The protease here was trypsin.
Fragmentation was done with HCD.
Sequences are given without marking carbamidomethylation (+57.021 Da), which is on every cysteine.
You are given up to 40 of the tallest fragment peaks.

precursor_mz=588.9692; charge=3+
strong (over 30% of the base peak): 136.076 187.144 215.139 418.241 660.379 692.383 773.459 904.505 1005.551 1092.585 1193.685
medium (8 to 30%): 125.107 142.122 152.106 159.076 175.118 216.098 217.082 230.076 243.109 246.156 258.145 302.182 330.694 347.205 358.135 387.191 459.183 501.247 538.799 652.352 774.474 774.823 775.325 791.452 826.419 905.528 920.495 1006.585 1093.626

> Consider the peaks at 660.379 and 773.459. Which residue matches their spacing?
The match is leucine or isoleucine (L/I): gap 113.080, residue mass 113.084.

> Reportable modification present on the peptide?
Yes - a diglycine remnant of ubiquitin on K11.

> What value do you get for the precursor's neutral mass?
A neutral mass of 1763.886 Da follows from (m/z − 1.00728) × 3.

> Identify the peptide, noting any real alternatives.
LTDNQTSTMIK(+114.04)ATAR
How sure: near certain

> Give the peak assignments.
y1 at 175.118, y2 at 246.156, y3 at 347.205, y4 at 418.241, y5 at 660.379, y5(2+) at 330.694, y6 at 773.459, y7 at 904.505, y8 at 1005.551, y9 at 1092.585, b2 at 215.139, a2 at 187.144, TD internal at 217.082, DN internal at 230.076, NQ internal at 243.109, DNQ internal at 358.135, TDNQ internal at 459.183, y6+i at 774.474

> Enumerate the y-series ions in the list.
y1, y2, y3, y4, y5, y6, y7, y8 and y9.

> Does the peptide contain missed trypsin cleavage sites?
Count: 0.

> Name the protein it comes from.
Protein argonaute-4 (AGO4, Q9HCK5), residues 346 to 360; it is shared, with other genes numbering 2.

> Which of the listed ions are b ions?
b2.